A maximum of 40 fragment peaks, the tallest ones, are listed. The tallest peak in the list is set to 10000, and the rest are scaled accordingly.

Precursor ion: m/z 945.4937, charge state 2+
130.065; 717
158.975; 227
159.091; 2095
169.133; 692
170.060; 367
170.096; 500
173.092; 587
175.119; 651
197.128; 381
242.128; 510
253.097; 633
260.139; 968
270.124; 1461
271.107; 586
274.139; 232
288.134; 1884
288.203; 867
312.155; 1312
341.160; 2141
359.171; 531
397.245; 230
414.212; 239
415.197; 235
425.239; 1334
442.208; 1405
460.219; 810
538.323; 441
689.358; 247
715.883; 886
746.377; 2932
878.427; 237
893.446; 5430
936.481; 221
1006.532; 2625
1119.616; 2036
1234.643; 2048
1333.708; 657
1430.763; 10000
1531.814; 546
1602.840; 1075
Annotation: 175.119: y1 +R, 288.203: y2 +L, 689.358: y6, 746.377: y7 +G, 893.446: y8 +F, 1006.532: y9 +I, 1119.616: y10 +L, 1234.643: y11 +D, 1333.708: y12 +V, 1430.763: y13 +P, 715.883: y13++, 1531.814: y14 +T, 1602.840: y15 +A, 288.134: b2 +WT, 359.171: b3 +A, 460.219: b4 +T, 270.124: b2-H2O, 341.160: b3-H2O, 442.208: b4-H2O, 260.139: a2, 936.481: prec-H2O++, 169.133: int(PV-CO), 173.092: int(TA), 197.128: int(PV), 274.139: int(TAT), 312.155: int(PVD), 425.239: int(PVDL), 538.323: int(PVDLI), 159.091: immonium W
Putative peptide: WTATPVDLIFGSNAELR
Chance of being right: 0.99
Other candidates: -
Modified residues: none | Chemical formula: C86H132N22O26 | Calculated mass: 1888.9683 Da | Error: +2.4 ppm | Cleavages seen: 12 of 16 | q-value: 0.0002 | Protein match: Catalase-peroxidase (katG, A0A2K8U2Z3) | Position in protein: 689-705 | Neutral mass: 1888.973 Da | Order taken from the database: W1-T2, S12-E15

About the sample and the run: Sample: Candidatus Thiodictyon syntrophicum str. Cad16. The sample: strain: Cad16T; genome: GCA_002813775.1; material: cells from in situ dialysis bag culture; medium: autotrophic Pfennig's medium II; setting: Lake Cadagno chemocline, in situ. Digestion was done with trypsin. Mass spectrometer: Q Exactive. Fragmentation method: HCD.